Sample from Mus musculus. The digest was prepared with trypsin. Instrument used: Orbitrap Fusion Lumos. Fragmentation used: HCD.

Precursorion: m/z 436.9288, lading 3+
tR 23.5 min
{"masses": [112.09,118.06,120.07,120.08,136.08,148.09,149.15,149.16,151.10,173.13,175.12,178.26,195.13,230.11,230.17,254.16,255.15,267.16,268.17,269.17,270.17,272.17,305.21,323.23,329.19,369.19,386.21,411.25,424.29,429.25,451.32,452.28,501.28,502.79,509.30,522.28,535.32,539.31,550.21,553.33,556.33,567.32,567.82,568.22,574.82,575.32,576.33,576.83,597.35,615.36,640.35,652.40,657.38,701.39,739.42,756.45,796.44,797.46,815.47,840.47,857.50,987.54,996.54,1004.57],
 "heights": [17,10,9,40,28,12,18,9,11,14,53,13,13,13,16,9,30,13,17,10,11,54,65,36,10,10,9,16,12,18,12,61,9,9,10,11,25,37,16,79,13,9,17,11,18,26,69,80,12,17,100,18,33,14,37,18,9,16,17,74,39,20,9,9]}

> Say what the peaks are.
640.35 [y5-NH3], 553.33 [b2], 840.47 [y7-NH3], 305.21 [tag ion], 452.28 [b1], 272.17 [y2], 175.12 [y1], 120.08 [imm. F], 857.50 [y7], 539.31 [y4-NH3], 739.42 [y6-NH3], 657.38 [y5], 255.15 [y2-NH3], 535.32 [b2-H2O], 652.40 [b3], 756.45 [y6], 429.25 [y7++], 112.09 [imm. R-NH3], 411.25 [y3-NH3], 556.33 [y4], 230.11 [TQ internal], 424.29 [a1], 329.19 [y5++], 386.21 [TQR internal], 254.16 [y2-H2O]

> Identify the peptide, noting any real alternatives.
[TMTpro]-FTVTQRPR
Match probability: 0.99